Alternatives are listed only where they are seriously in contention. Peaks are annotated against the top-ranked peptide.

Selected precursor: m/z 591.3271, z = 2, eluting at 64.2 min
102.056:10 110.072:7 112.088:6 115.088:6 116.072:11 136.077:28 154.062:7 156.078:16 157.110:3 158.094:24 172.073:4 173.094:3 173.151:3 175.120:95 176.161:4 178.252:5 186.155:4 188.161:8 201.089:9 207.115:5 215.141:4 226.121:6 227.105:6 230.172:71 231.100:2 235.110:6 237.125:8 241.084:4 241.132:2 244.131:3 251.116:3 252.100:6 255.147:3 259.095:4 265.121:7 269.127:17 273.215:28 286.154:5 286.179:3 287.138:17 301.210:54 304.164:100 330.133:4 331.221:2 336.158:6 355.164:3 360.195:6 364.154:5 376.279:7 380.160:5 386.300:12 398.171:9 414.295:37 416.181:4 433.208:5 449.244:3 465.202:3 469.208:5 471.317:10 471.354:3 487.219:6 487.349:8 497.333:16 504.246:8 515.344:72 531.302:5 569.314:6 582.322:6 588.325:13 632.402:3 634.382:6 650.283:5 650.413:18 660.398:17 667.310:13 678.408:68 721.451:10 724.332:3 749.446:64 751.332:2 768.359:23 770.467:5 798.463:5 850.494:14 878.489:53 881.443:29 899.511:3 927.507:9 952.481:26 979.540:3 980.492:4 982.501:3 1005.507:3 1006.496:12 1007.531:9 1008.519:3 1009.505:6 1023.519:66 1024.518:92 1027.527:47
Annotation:
  175.120 y1 +R
  304.164 y2 +E
  433.208 y3 +E
  504.246 y4 +A
  667.310 y5 +Y
  768.359 y6 +T
  881.443 y7 +L
  301.210 b1 +(+229.16)-A
  414.295 b2 +L
  515.344 b3 +T
  678.408 b4 +Y
  749.446 b5 +A
  878.489 b6 +E
  1007.531 b7 +E
  157.110 y1-H2O
  158.094 y1-NH3
  286.154 y2-H2O
  287.138 y2-NH3
  416.181 y3-NH3
  487.219 y4-NH3
  650.283 y5-NH3
  751.332 y6-NH3
  497.333 b3-H2O
  660.398 b4-H2O
  273.215 a1
  386.300 a2
  487.349 a3
  650.413 a4
  721.451 a5
  850.494 a6
  979.540 a7
  582.322 precursor-H2O^2
  173.094 int(AE-CO)
  201.089 int(AE)
  207.115 int(YA-CO)
  215.141 int(LT)
  231.100 int(EE-CO)
  235.110 int(YA)
  237.125 int(TY-CO)
  241.084 int(EE-H2O)
  259.095 int(EE)
  265.121 int(TY)
  330.133 int(AEE)
  336.158 int(TYA)
  364.154 int(YAE)
  449.244 int(LTYA)
  465.202 int(TYAE)
  102.056 E immonium
  112.088 R-NH3 immonium
  136.077 Y immonium
  230.172 cleaved tag
Top candidate: (+229.16)-ALTYAEER 99%
Modifications: a TMT 6/10/11-plex tag on the N-terminus | Mass error: +8.9 ppm | Bond coverage: 7 of 7 | Termini: one end was not made by the enzyme

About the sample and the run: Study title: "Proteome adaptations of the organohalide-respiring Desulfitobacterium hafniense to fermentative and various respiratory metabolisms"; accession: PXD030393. Source species: Desulfitobacterium hafniense DCB-2. Recorded for this sample: strain: DCB-2; material: cells; extract: OFF-Gel peptide fraction; fraction: 02. The peptides result from digestion with trypsin. Fragment spectra were generated by HCD and measured on Orbitrap Fusion Lumos.